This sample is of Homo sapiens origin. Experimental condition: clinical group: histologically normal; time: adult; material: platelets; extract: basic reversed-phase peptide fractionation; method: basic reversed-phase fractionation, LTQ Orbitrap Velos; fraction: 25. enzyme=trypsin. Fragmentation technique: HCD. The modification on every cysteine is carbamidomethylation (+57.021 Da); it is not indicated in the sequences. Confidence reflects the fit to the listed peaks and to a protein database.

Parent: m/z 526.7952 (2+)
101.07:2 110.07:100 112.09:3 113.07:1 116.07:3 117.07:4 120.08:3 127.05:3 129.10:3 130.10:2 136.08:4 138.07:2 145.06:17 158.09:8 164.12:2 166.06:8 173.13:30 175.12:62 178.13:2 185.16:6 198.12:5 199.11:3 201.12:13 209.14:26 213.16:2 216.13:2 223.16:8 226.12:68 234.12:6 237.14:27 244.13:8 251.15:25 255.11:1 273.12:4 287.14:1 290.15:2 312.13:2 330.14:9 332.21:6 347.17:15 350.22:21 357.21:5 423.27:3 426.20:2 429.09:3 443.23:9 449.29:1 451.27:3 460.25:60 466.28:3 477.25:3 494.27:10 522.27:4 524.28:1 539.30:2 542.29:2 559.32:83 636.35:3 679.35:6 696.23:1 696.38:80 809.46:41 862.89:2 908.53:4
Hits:
* (+43.01)-TVLHVLGDR - near certain, 99%
Mods: carbamylation on the N-terminus; Formula: C45H77N15O14; Monoisotopic mass: 1051.5774 Da; Mass error: -1.5 ppm; Matched intensity: 85%; Bond coverage: 8 of 8; Protein match: Megakaryocyte and platelet inhibitory receptor G6b (MPIG6B, O95866); Precursor neutral mass: 1051.576 Da; Stretches of unproven order: none
Fragment assignments: 175.12 (y1); 290.15 (y2); 347.17 (y3); 460.25 (y4); 559.32 (y5); 696.38 (y6); 809.46 (y7); 908.53 (y8); 145.06 (b1); 244.13 (b2); 357.21 (b3); 494.27 (b4); 158.09 (y1-NH3); 273.12 (y2-NH3); 330.14 (y3-NH3); 443.23 (y4-NH3); 542.29 (y5-NH3); 679.35 (y6-NH3); 226.12 (b2-H2O); 117.07 (a1); 216.13 (a2); 466.28 (a4); 185.16 (int VL-CO); 209.14 (int HV-CO); 213.16 (int VL); 223.16 (int LH-CO); 237.14 (int HV); 251.15 (int LH); 350.22 (int VLH); 449.29 (int VLHV); 110.07 (Imm-H); 112.09 (Imm-R-NH3)